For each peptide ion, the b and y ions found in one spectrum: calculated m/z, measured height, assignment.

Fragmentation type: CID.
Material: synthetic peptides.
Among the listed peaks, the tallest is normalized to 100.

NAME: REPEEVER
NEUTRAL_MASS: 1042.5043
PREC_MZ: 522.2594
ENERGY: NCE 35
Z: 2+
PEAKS
175.119 <57> "y1",
286.151 <31> "b2",
304.162 <10> "y2",
331.161 <10> "y5^2",
383.204 <10> "b3",
403.230 <83> "y3",
435.204 <24> "b7^2",
444.209 <75> "y7^2",
532.273 <43> "y4",
641.289 <86> "b5",
661.315 <23> "y5",
740.357 <39> "b6",
758.368 <100> "y6",
869.400 <79> "b7",
887.411 <35> "y7"
//

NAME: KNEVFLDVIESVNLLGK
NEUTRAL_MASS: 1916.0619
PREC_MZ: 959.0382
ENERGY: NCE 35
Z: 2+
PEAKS
317.218 <10> "y3",
372.188 <7> "b3",
430.248 <9> "y8^2",
430.302 <9> "y4",
471.256 <15> "b4",
473.256 <3> "b8^2",
536.324 <1> "y10^2",
544.345 <25> "y5",
594.319 <1> "b10^2",
618.325 <15> "b5",
637.835 <2> "b11^2",
643.414 <12> "y6",
650.380 <1> "y12^2",
687.369 <4> "b12^2",
730.446 <53> "y7",
731.409 <51> "b6",
744.391 <4> "b13^2",
773.448 <1> "y14^2",
800.933 <16> "b14^2",
846.436 <51> "b7",
857.475 <2> "b15^2",
859.488 <67> "y8",
894.991 <2> "y16^2",
945.504 <38> "b8",
972.572 <62> "y9",
1058.588 <45> "b9",
1071.641 <81> "y10",
1186.668 <100> "y11",
1187.631 <79> "b10",
1274.663 <9> "b11",
1299.752 <70> "y12",
1373.731 <17> "b12",
1446.820 <89> "y13",
1487.774 <9> "b13",
1545.889 <21> "y14",
1600.858 <15> "b14",
1674.931 <14> "y15",
1713.942 <20> "b15",
1770.964 <5> "b16",
1788.974 <17> "y16"
//

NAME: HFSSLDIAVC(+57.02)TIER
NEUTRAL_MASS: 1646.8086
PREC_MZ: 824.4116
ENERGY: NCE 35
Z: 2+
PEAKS
285.135 <37> "b2",
304.162 <2> "y2",
372.167 <6> "b3",
417.246 <7> "y3",
436.219 <3> "b8^2",
459.199 <5> "b4",
481.260 <4> "y8^2",
485.753 <3> "b9^2",
518.293 <8> "y4",
572.283 <15> "b5",
595.316 <4> "y10^2",
616.292 <4> "b11^2",
678.324 <43> "y5",
687.310 <31> "b6",
737.356 <9> "b13^2",
755.882 <11> "y13^2",
777.392 <33> "y6",
800.394 <50> "b7",
848.429 <57> "y7",
871.431 <13> "b8",
961.514 <51> "y8",
970.499 <23> "b9",
1076.541 <48> "y9",
1130.530 <8> "b10",
1189.625 <16> "y10",
1231.578 <5> "b11",
1276.657 <21> "y11",
1344.662 <4> "b12",
1363.689 <100> "y12",
1473.704 <15> "b13",
1510.757 <16> "y13"
//

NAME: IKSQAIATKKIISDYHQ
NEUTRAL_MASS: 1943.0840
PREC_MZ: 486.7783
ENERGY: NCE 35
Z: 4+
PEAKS
147.076 <8> "y1",
165.113 <1> "b3^2",
224.103 <2> "y3^2",
229.142 <1> "b4^2",
242.186 <16> "b2",
264.661 <2> "b5^2",
281.616 <1> "y4^2",
284.135 <4> "y2",
314.531 <1> "b9^3",
321.203 <5> "b6^2",
325.132 <3> "y5^2",
329.218 <2> "b3",
335.178 <1> "y8^3",
356.721 <2> "b7^2",
357.229 <1> "b10^3",
377.877 <1> "y9^3",
381.674 <2> "y6^2",
394.924 <1> "b11^3",
407.245 <2> "b8^2",
411.559 <10> "y10^3",
432.618 <3> "b12^3",
435.238 <17> "y11^3",
438.217 <2> "y7^2",
447.199 <31> "y3",
457.277 <5> "b4",
461.629 <3> "b13^3",
471.293 <11> "b9^2",
472.933 <14> "y12^3",
496.612 <5> "y13^3",
499.971 <23> "b14^3",
502.264 <4> "y8^2",
528.314 <25> "b5",
535.340 <5> "b10^2",
539.298 <6> "y14^3",
554.326 <1> "b15^3",
566.311 <5> "y9^2",
591.882 <10> "b11^2",
600.012 <100> "b16^3",
611.007 <90> "y16^3",
616.835 <33> "y10^2",
641.398 <8> "b6",
648.424 <4> "b12^2",
649.258 <39> "y5",
652.354 <66> "y11^2",
691.940 <1> "b13^2",
708.896 <27> "y12^2",
712.435 <2> "b7",
744.414 <38> "y13^2",
749.454 <4> "b14^2",
762.342 <10> "y6",
808.444 <1> "y14^2",
813.483 <2> "b8",
830.985 <11> "b15^2",
851.960 <5> "y15^2",
875.426 <5> "y7",
941.578 <1> "b9",
1003.521 <2> "y8",
1232.663 <1> "y10",
1303.700 <1> "y11"
//

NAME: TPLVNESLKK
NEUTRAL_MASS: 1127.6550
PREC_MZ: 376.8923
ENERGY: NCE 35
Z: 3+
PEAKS
147.113 <3> "y1",
194.650 <1> "y3^2",
199.108 <15> "b2",
238.166 <18> "y4^2",
275.208 <3> "y2",
302.687 <1> "y5^2",
312.192 <5> "b3",
359.708 <13> "y6^2",
388.292 <6> "y3",
409.243 <29> "y7^2",
411.260 <3> "b4",
465.785 <98> "y8^2",
475.324 <11> "y4",
491.782 <4> "b9^2",
514.311 <100> "y9^2",
525.303 <5> "b5",
604.366 <2> "y5",
654.346 <6> "b6",
718.409 <9> "y6",
741.378 <1> "b7",
817.478 <3> "y7",
854.462 <1> "b8",
930.562 <1> "y8"
//

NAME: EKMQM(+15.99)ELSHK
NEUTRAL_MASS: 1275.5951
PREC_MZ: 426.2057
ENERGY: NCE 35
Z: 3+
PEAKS
142.589 <2> "y2^2",
147.113 <14> "y1",
186.106 <1> "y3^2",
195.096 <1> "b3^2",
242.648 <26> "y4^2",
258.145 <3> "b2",
259.126 <22> "b4^2",
284.172 <4> "y2",
307.169 <3> "y5^2",
371.204 <70> "y3",
380.687 <34> "y6^2",
444.716 <21> "y7^2",
484.288 <41> "y4",
497.223 <5> "b8^2",
510.236 <100> "y8^2",
517.244 <6> "b4",
565.752 <24> "b9^2",
574.284 <7> "y9^2",
613.330 <23> "y5",
664.279 <1> "b5",
760.366 <3> "y6",
793.322 <2> "b6",
888.424 <1> "y7",
906.406 <1> "b7"
//

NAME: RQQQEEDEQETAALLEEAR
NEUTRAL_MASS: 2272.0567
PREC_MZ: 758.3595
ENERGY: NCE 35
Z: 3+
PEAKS
246.156 <5> "y2",
271.146 <1> "b4^2",
285.167 <1> "b2",
309.166 <1> "y5^2",
365.708 <1> "y6^2",
375.199 <16> "y3",
400.188 <1> "b6^2",
401.227 <1> "y7^2",
413.226 <2> "b3",
487.269 <4> "y9^2",
504.241 <64> "y4",
522.223 <4> "b8^2",
541.284 <4> "b4",
586.252 <8> "b9^2",
615.820 <4> "y11^2",
617.325 <56> "y5",
650.774 <15> "b10^2",
670.327 <4> "b5",
680.341 <3> "y12^2",
701.297 <25> "b11^2",
730.409 <47> "y6",
736.816 <47> "b12^2",
737.855 <8> "y13^2",
772.335 <49> "b13^2",
799.369 <5> "b6",
801.446 <39> "y7",
802.376 <16> "y14^2",
828.877 <98> "b14^2",
866.897 <1> "y15^2",
872.484 <13> "y8",
885.419 <100> "b15^2",
914.396 <3> "b7",
949.940 <47> "b16^2",
973.531 <13> "y9",
994.956 <1> "y17^2",
1014.461 <31> "b17^2",
1043.439 <4> "b8",
1049.980 <58> "b18^2",
1058.985 <1> "y18^2",
1102.574 <3> "y10",
1171.497 <4> "b9",
1230.632 <1> "y11",
1300.540 <2> "b10",
1359.675 <1> "y12",
1401.588 <1> "b11",
1472.625 <1> "b12",
1474.702 <1> "y13",
1543.662 <1> "b13"
//

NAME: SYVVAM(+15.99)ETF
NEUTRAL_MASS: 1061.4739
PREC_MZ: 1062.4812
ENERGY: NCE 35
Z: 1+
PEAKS
350.171 <2> "b3",
396.177 <2> "y3",
449.239 <16> "b4",
520.277 <7> "b5",
543.212 <16> "y4",
614.249 <28> "y5",
667.312 <25> "b6",
713.317 <29> "y6",
796.355 <54> "b7",
812.386 <21> "y7",
897.402 <100> "b8",
975.449 <1> "y8"
//

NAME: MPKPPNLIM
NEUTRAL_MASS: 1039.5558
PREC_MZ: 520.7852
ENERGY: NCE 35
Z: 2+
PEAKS
150.058 <2> "y1",
229.101 <3> "b2",
263.142 <10> "y2",
276.154 <1> "b5^2",
333.176 <1> "b6^2",
357.195 <8> "b3",
376.226 <5> "y3",
389.718 <43> "b7^2",
446.260 <100> "b8^2",
454.248 <2> "b4",
455.265 <37> "y8^2",
490.269 <2> "y4",
551.301 <1> "b5",
587.322 <1> "y5",
665.344 <4> "b6",
684.375 <14> "y6",
778.428 <33> "b7",
812.470 <10> "y7",
891.512 <15> "b8",
909.523 <27> "y8"
//

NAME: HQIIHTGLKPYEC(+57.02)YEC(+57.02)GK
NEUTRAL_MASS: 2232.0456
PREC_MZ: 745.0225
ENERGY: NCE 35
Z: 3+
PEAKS
246.650 <1> "b4^2",
247.107 <1> "y4^2",
266.125 <8> "b2",
315.180 <3> "b5^2",
364.165 <9> "y3",
379.209 <4> "b3",
394.214 <6> "b7^2",
450.756 <14> "b8^2",
473.176 <3> "y7^2",
492.293 <6> "b4",
493.208 <4> "y4",
514.804 <25> "b9^2",
563.330 <3> "b10^2",
603.234 <25> "y9^2",
629.352 <10> "b5",
656.271 <9> "y5",
667.281 <11> "y10^2",
709.383 <38> "b12^2",
730.399 <12> "b6",
752.334 <5> "y12^2",
787.421 <4> "b7",
789.398 <3> "b13^2",
802.858 <13> "y13^2",
816.302 <9> "y6",
871.387 <13> "y14^2",
900.505 <17> "b8",
927.929 <38> "y15^2",
935.451 <21> "b15^2",
945.344 <14> "y7",
984.471 <100> "y16^2",
1015.467 <10> "b16^2",
1028.600 <15> "b9",
1043.977 <6> "b17^2",
1048.501 <37> "y17^2",
1108.407 <6> "y8",
1125.653 <1> "b10",
1205.460 <82> "y9",
1288.716 <3> "b11",
1333.555 <5> "y10",
1446.639 <1> "y11",
1503.661 <4> "y12",
1604.708 <2> "y13"
//